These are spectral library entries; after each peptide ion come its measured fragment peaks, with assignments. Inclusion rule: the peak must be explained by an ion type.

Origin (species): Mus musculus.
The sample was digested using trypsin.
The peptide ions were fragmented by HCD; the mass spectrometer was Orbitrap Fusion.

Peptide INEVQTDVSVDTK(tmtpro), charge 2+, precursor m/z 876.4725
211.108 [14] (b2-NH3)
228.135 [60] (b2)
230.114 [8] (int. QT)
244.093 [30] (int. NE)
305.216 [7] (intact tag)
329.183 [12] (a3)
340.150 [9] (b3-NH3)
343.162 [20] (int. NEV)
345.141 [11] (int. QTD)
357.178 [85] (b3)
444.211 [6] (int. VQTD)
451.322 [23] (y1)
456.246 [14] (b4)
552.370 [51] (y2)
667.397 [58] (y3)
766.465 [32] (y4)
800.385 [9] (b7)
835.493 [7] (y5-H2O)
853.497 [100] (y5)
952.566 [36] (y6)
1067.593 [27] (y7)
1168.641 [39] (y8)
1279.675 [11] (y9-NH3)
1296.698 [24] (y9)
How sure: confident

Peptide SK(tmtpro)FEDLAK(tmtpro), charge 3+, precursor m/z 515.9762
102.055 [15] (immonium E)
120.081 [98] (immonium F)
201.124 [21] (int. DL-CO)
229.119 [9] (int. DL)
245.077 [11] (int. ED)
249.123 [13] (int. FE-CO)
277.119 [18] (int. FE)
305.215 [34] (intact tag)
392.146 [24] (int. FED)
451.321 [91] (y1)
502.332 [13] (b2-H2O)
503.316 [9] (b2-NH3)
520.342 [89] (b2)
522.358 [100] (y2)
635.442 [15] (y3)
639.416 [9] (a3)
667.410 [22] (b3)
750.468 [27] (y4)
796.453 [10] (b4)
911.479 [22] (b5)
How sure: confident

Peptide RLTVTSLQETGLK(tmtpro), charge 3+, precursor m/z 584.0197
101.071 [10] (immonium Q)
102.055 [12] (immonium E)
258.109 [10] (int. QE)
305.215 [9] (intact tag)
451.321 [100] (y1)
470.310 [11] (b4)
564.406 [21] (y2)
571.357 [9] (b5)
621.427 [42] (y3)
630.391 [7] (a6)
640.378 [27] (b6-H2O)
658.389 [57] (b6)
722.475 [23] (y4)
743.478 [37] (a7)
771.473 [43] (b7)
851.517 [13] (y5)
871.538 [11] (a8)
899.531 [32] (b8)
1000.579 [16] (a9)
1028.573 [15] (b9)
1186.643 [14] (b11)
How sure: confident

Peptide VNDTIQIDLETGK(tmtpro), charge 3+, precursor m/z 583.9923
101.071 [8] (immonium Q)
102.055 [12] (immonium E)
201.123 [25] (int. ID-CO)
214.119 [10] (b2)
217.082 [8] (int. DT)
225.124 [9] (int. LE-H2O)
229.118 [17] (int. ID)
230.077 [10] (int. ND)
242.150 [16] (int. IQ)
243.134 [7] (int. LE)
305.215 [16] (intact tag)
313.115 [16] (int. NDT-H2O)
329.146 [11] (b3)
331.125 [12] (int. NDT)
357.177 [11] (int. QID)
412.184 [15] (b4-H2O)
430.194 [12] (b4)
451.322 [63] (y1)
508.343 [100] (y2)
543.279 [11] (b5)
609.391 [69] (y3)
720.425 [20] (y4-H2O)
738.434 [16] (y4)
833.507 [8] (y5-H2O)
948.532 [14] (y6-H2O)
How sure: confident

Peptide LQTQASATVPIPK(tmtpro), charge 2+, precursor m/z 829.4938
101.071 [2] (immonium Q)
212.103 [4] (int. QT-H2O)
230.114 [4] (int. QT)
242.150 [7] (b2)
301.151 [5] (int. TQA)
305.216 [3] (intact tag)
325.187 [3] (b3-H2O)
343.198 [3] (b3)
358.172 [2] (int. QTQ)
388.184 [2] (int. TQAS)
429.212 [2] (int. QTQA)
451.322 [6] (y1)
453.247 [2] (b4-H2O)
542.296 [3] (b5)
548.374 [100] (y2)
661.455 [4] (y3)
758.510 [42] (y4)
783.396 [3] (b8-H2O)
857.577 [4] (y5)
882.475 [2] (b9-H2O)
958.619 [2] (y6)
How sure: confident